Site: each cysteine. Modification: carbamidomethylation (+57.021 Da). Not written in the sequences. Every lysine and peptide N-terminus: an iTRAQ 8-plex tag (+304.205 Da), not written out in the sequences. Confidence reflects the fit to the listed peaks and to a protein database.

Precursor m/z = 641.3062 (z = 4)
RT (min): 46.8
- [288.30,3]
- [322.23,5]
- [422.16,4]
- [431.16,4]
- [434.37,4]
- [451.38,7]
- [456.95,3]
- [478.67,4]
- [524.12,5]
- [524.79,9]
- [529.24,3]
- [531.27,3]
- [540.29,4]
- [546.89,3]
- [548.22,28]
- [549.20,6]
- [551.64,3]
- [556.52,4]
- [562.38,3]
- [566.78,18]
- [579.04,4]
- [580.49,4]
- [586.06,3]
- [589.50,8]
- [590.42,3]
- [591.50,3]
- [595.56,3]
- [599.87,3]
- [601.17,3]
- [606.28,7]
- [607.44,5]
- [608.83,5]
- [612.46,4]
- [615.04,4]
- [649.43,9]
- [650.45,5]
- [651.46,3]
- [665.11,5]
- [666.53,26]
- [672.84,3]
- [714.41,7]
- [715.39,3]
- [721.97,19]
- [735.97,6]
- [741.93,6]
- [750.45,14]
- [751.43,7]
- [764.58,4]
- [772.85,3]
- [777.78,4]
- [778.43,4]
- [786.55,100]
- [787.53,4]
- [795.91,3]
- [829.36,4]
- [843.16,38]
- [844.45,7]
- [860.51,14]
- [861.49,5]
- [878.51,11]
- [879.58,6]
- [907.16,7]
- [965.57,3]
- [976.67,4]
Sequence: EVNQHDEDGNELQTTPEFR, probability 0.99
Formula: C100[13C]7H164N31[15N]O41
Precursor mass error: +0.8 ppm
Share of listed intensity explained: 52%
Cleavages seen: 9 of 18
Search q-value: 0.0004
Measured neutral mass: 2561.196 Da
Order taken from the database: V2-N10, F18-R19
Fragment annotation: 786.55: b11 2+, 843.16: b12 2+, 548.22: y4, 721.97: b10 2+, 750.45: y6, 860.51: y7-H2O, 878.51: y7, 649.43: y5, 451.38: y3, 751.43: y6 13C, 879.58: y7 13C, 549.20: y4 13C, 322.23: y2, 434.37: b1

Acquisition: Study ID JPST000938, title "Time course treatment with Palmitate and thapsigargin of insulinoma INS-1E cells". The origin of the sample is Rattus rattus. Recorded for this sample: material: INS-1E insulinoma cells; strain: INS-1E. enzyme=trypsin. Which instrument and fragmentation? LTQ Orbitrap Velos and CID. Fragments were measured at unit resolution, so match them within 0.5 m/z.